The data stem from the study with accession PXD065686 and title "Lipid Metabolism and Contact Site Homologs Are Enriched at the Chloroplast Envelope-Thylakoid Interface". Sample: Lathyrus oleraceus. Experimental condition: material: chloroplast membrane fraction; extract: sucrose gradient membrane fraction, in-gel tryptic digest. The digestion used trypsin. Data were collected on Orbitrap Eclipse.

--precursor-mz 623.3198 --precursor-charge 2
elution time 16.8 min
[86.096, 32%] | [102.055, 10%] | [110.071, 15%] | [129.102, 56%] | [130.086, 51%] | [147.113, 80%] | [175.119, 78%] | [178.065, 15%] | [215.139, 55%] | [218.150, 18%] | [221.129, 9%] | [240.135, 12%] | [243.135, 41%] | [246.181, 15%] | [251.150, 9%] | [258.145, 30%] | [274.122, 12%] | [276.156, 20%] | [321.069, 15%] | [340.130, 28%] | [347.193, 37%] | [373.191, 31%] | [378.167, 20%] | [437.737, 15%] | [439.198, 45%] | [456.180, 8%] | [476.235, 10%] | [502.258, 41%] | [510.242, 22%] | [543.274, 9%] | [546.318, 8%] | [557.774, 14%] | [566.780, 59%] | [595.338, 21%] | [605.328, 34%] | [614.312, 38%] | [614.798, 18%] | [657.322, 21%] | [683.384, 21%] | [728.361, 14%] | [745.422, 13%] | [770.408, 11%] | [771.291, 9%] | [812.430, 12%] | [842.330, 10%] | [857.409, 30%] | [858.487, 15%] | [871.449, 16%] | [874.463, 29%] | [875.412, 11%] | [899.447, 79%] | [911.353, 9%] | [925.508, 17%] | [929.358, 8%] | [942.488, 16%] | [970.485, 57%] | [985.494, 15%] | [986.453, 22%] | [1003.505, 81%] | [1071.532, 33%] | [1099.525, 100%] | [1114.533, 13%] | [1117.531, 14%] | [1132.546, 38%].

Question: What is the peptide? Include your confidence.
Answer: IEEERIEAEK
Confidence in the match: 99%

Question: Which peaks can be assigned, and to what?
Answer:
147.113	y1
276.156	y2
347.193	y3
476.235	y4
745.422	y6
874.463	y7
437.737	y7^2
1003.505	y8
502.258	y8^2
1132.546	y9
566.780	y9^2
243.135	b2
657.322	b5
770.408	b6
899.447	b7
970.485	b8
1099.525	b9
129.102	y1-18
130.086	y1-17
258.145	y2-18
985.494	y8-18
1114.533	y9-18
557.774	y9-18^2
215.139	a2
871.449	a7
942.488	a8
1071.532	a9
614.312	p-18^2
86.096	immonium L/I
102.055	immonium E
Likely also present: C(cam)C(cam)LEHAASVAK/2 at m/z 623.29, with y2 218.150, b2 321.069, y7 683.384, b6 771.291, y8 812.430, b7 842.330, y9 925.508, b8 929.358